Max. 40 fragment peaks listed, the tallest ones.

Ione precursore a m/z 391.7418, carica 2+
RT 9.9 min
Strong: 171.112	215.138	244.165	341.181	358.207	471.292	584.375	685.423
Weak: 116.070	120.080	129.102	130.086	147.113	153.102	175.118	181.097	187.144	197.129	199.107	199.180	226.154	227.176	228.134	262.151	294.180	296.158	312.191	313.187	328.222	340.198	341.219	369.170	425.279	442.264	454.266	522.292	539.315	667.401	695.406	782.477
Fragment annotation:
129.102	y1-H2O
130.086	y1-NH3
147.113	y1
226.154	y2-H2O
244.165	y2
341.219	y3
442.264	b4
522.292	b5-NH3
539.315	b5
782.477	parent
Candidate: AKELPPK
Assignment confidence: 40%
Next best: KAEIPPK (15%); something else (45%)
Measured neutral mass: 781.469 Da

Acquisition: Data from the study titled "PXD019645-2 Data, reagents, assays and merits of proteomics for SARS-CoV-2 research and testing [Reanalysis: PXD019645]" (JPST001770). Proteolysis was carried out with trypsin. The measurements were made on Orbitrap Fusion Lumos.